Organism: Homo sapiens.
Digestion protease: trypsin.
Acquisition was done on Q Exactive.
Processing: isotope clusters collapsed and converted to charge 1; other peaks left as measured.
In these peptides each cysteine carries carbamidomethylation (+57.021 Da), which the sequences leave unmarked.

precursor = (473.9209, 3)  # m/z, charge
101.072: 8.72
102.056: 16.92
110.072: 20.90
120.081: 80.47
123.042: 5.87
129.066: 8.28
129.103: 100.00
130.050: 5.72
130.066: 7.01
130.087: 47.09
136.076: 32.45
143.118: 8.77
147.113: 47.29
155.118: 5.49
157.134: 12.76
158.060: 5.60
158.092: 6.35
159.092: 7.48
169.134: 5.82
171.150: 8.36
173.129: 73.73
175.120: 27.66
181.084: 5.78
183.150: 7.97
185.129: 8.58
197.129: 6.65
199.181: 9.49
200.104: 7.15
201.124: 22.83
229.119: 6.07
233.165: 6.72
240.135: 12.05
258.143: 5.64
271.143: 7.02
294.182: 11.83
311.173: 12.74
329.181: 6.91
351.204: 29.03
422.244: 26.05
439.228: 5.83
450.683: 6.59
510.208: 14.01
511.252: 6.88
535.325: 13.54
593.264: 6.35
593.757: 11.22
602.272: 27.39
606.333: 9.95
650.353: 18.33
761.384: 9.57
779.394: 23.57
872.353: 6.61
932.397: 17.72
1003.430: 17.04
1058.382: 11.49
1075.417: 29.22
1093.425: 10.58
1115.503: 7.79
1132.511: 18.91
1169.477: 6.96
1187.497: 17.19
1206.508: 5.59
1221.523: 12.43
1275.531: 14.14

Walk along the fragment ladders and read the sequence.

Precursor (3+) at m/z 473.9209: neutral mass 1418.741 Da.

y series, read from the C-terminus, starting from water plus a proton (19.018):
y1 147.113: +128.095 = K
y2 294.182: +147.069 = F
y3 351.204: +57.022 = G
y4 422.244: +71.040 = A
y5 535.325: +113.081 = L/I
y6 650.353: +115.028 = D
y7 779.394: +129.041 = E
From the end of the y ladder to the whole peptide (MH+): 640.35 = an unresolved gap

The b ladder begins at 1.007 (a proton) and is read from the N-terminus:
b2 258.143: +257.136 = possibly A + W, or E + K, or R + T (order not shown)
b3 329.181: +71.038 = A

From b 329.181, y 779.394 and the neutral mass: 312.18 = an unresolved gap

Reading, N- to C-terminus: <257.136>A<312.18>EDLAGFK (unresolved stretches are given as masses). L = Leu or Ile.

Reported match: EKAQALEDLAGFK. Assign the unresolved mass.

Gap 257.136 -> EK (257.138)
Gap 312.18 -> QAL (312.180)
Whole peptide: calculated 1418.741 Da, measured 1418.741.

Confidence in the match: 99%
Peak annotations: y1 = 147.11, y2 = 294.18, y3 = 351.20, y4 = 422.24, y5 = 535.33, y6 = 650.35, y7 = 779.39, b2 = 258.14, b3 = 329.18, y1-H2O = 129.10, y1-NH3 = 130.09, y7-H2O = 761.38, b2-H2O = 240.14, b3-H2O = 311.17, b4-H2O = 439.23, b5-NH3 = 511.25, a1 = 102.06, int AQA = 271.14, immonium Q = 101.07, immonium F = 120.08